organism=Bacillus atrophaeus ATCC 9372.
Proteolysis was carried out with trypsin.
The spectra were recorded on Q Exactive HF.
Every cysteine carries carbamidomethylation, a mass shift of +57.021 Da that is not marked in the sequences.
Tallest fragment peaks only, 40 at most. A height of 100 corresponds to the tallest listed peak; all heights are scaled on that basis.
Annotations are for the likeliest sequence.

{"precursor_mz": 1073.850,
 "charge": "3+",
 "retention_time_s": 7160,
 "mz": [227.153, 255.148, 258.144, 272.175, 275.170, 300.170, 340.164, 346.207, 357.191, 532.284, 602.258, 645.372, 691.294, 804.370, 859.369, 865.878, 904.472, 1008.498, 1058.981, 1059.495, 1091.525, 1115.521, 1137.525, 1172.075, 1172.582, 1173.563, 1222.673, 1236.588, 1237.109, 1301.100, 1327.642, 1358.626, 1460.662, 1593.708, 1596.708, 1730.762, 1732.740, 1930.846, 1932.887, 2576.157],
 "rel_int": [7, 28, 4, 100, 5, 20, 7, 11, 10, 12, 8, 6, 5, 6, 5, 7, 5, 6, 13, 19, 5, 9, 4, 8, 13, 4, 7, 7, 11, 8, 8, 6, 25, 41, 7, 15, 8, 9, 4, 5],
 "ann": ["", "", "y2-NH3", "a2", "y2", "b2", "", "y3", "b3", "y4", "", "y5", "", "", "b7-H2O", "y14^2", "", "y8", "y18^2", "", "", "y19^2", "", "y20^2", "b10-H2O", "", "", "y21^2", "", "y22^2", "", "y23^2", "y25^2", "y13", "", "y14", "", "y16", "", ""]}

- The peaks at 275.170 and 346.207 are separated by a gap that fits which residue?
  For a gap of 71.037, the match is alanine (A), with residue mass 71.037.

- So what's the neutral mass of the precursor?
  Using (m/z − 1.00728) × 3, the mass is 3218.528 Da.

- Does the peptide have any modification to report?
  No modification to report.

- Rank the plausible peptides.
  WIGFDEELLSVTVHPEDDEAYELWAQK
Est. probability: 0.90